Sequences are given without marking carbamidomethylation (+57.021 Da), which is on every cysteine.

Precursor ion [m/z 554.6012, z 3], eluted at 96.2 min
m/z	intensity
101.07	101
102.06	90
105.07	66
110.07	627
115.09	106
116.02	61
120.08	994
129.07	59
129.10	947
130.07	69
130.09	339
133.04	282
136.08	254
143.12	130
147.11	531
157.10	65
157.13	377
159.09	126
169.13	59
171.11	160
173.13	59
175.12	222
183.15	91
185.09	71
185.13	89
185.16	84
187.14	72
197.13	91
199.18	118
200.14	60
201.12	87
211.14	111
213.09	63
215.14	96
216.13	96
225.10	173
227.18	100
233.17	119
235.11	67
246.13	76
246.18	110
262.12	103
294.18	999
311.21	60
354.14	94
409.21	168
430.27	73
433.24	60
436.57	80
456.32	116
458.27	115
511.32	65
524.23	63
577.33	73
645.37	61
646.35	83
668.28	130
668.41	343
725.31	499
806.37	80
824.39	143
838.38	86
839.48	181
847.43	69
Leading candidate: SKLTFSCLGGSDN[+0.9840]FK
Confidence: firm, 99%
Also possible: none
PTMs: deamidation on N13
Formula: C72H112N18O25S
Precursor error: +3.1 ppm
Observed mass: 1660.782 Da
Annotated peaks: 294.18: y2, 120.08: imm(F), 129.10: y1-H2O, 147.11: y1, 725.31: y7, 130.09: y1-NH3, 133.04: imm(C(cam)), 409.21: y3, 824.39: b7, 668.28: y6, 216.13: b2, 838.38: y8, 646.35: b6-H2O, 806.37: b7-H2O, 577.33: b5, 430.27: b4, 524.23: y4, 311.21: b3-H2O

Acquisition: Sampled organism(s): Homo sapiens. Experimental condition: strain: primary erythroid progenitor (CFU-E) cells; material: whole cell lysate; clinical group: healthy donor; treatment: unstimulated, growth factor deprived; method: label-free LC-MS/MS, Q Exactive. The sample was digested using trypsin. These are HCD spectra.